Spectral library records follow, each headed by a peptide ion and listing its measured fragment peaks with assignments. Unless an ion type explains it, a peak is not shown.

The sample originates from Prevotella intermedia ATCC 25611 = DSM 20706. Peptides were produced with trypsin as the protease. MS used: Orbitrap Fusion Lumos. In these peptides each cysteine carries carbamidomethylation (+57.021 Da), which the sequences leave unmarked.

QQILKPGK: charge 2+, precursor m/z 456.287
84.044 / 10% = immonium Q-NH3
84.080 / 18% = immonium K-NH3
86.096 / 47% = immonium L/I
101.071 / 8% = a1
129.102 / 87% = y1-H2O
130.086 / 10% = y1-NH3
147.112 / 17% = y1
204.134 / 20% = y2
239.113 / 17% = b2-H2O
240.098 / 26% = b2-NH3
242.185 / 7% = int(LK)
257.124 / 7% = b2
283.176 / 8% = y3-H2O
301.187 / 100% = y3
328.228 / 6% = y6++
345.719 / 8% = b6-H2O++
352.198 / 13% = b3-H2O
353.182 / 23% = b3-NH3
383.232 / 7% = b7++
429.282 / 33% = y4
447.282 / 46% = precursor-H2O++
465.283 / 12% = b4-H2O
542.365 / 15% = y5
593.378 / 6% = b5-H2O
655.446 / 10% = y6
How sure: very high

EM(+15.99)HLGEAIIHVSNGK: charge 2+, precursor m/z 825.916
110.071 / 59% = immonium H
129.102 / 22% = y1-H2O
204.134 / 21% = y2
350.145 / 33% = b3-CH4SO
396.131 / 35% = b3-H2O
405.207 / 50% = y4
414.142 / 44% = b3
641.334 / 45% = y6
687.876 / 23% = y13++
720.327 / 18% = b7-CH4SO
817.407 / 26% = precursor-NH3++
867.503 / 19% = y8
1010.498 / 19% = b9
1124.598 / 100% = y11
1237.679 / 40% = y12
How sure: very high

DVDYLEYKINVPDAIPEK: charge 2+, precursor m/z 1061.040
129.102 / 16% = y1-H2O
130.086 / 4% = y1-NH3
136.075 / 13% = immonium Y
147.112 / 15% = y1
187.107 / 9% = a2
199.107 / 9% = int(PE-CO)
213.087 / 6% = int(PD)
215.102 / 9% = b2
215.139 / 3% = int(LE-CO)
227.102 / 24% = int(PE)
228.133 / 4% = int(IN)
243.134 / 5% = int(LE)
251.102 / 8% = int(DY-CO)
258.144 / 8% = y2-H2O
276.155 / 10% = y2
277.155 / 4% = int(YL)
279.097 / 4% = int(DY)
284.124 / 15% = int(PDA)
292.165 / 5% = int(YK)
330.129 / 34% = b3
355.197 / 6% = y3-H2O
373.208 / 100% = y3
383.193 / 4% = int(VPDA)
392.181 / 4% = int(DYL)
397.208 / 10% = int(PDAI)
406.197 / 7% = int(YLE)
455.299 / 4% = int(KINV)
465.198 / 8% = a4
486.291 / 5% = y4
493.193 / 14% = b4
521.224 / 6% = int(DYLE)
557.330 / 5% = y5
578.281 / 4% = a5
606.276 / 11% = b5
735.318 / 13% = b6
769.408 / 19% = y7
868.477 / 4% = y8
898.383 / 5% = b7
982.516 / 8% = y9
1026.477 / 4% = b8
1095.600 / 7% = y10
1121.548 / 4% = b9-H2O
1139.559 / 13% = b9
1223.698 / 5% = y11
1253.600 / 8% = b10
1352.668 / 13% = b11
1386.758 / 5% = y12
1515.802 / 4% = y13
How sure: very high